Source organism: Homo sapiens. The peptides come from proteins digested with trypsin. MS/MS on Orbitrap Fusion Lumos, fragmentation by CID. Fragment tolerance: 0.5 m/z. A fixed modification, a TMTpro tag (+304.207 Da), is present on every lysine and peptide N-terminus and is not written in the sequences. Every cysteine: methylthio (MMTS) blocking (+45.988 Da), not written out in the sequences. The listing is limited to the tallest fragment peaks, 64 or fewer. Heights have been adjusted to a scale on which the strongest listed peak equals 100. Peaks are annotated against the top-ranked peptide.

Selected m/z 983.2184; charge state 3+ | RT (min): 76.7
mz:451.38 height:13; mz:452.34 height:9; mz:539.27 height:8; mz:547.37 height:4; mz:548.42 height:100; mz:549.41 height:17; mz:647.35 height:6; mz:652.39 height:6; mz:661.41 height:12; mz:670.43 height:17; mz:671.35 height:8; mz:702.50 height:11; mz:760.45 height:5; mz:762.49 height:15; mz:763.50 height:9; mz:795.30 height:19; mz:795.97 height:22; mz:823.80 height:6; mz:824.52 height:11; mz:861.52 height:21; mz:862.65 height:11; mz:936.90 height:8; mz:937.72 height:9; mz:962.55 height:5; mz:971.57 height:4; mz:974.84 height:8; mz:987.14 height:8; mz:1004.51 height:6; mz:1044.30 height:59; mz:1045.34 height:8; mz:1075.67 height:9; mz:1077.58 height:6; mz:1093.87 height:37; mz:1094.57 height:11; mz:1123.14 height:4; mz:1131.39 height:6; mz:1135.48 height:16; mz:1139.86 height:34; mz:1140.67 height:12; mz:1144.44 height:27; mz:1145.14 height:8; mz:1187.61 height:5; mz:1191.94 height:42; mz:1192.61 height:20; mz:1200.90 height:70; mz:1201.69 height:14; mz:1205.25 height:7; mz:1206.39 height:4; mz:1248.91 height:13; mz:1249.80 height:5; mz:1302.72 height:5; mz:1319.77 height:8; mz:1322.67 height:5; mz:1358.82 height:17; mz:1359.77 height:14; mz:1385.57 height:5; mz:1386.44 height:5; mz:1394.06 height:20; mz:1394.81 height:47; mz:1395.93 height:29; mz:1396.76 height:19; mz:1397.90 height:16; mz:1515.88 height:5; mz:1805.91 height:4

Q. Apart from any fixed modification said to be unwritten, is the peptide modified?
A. Modifications to report: none.

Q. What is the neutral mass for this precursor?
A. Neutral mass: 2946.633 Da; formula: (m/z − 1.00728) × 3.

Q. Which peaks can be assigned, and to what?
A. 451.38 y1 +K; 548.42 y2 +P; 661.41 y3 +L; 762.49 y4 +T; 861.52 y5 +V; 1075.67 y7 +VD; 1358.82 y10 +GPE; 1139.86 y16(2+); 760.45 y16(3+); 1205.25 y17(2+) +M; 1248.91 y18(2+) +S; 539.27 b2 +FS; 670.43 b3 +M; 971.57 b6 +PGF; 702.50 b7(2+) +K; 795.30 b9(2+) +GE; 936.90 b12(2+) +GPE; 1044.30 b14(2+) +VD; 1093.87 b15(2+) +V; 1144.44 b16(2+) +T; 1200.90 b17(2+) +L; 652.39 b3-H2O; 1191.94 b17-H2O(2+); 549.41 y2 M+1; 671.35 b3 M+1; 763.50 y4 M+1; 862.65 y5 M+1; 1359.77 y10 M+1

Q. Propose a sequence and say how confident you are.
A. FSMPGFKGEGPEVDVTLPK
Confidence: very strong
Alternatives: n/a

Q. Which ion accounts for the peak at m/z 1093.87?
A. What appears at m/z 1093.87 is b15(2+), namely the first 15 residues (FSMPGFKGEGPEVDV), charge 2+.

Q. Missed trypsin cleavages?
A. 1 missed: after K7.

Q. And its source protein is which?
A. Neuroblast differentiation-associated protein AHNAK (AHNAK, Q09666), residues 3610 to 3628.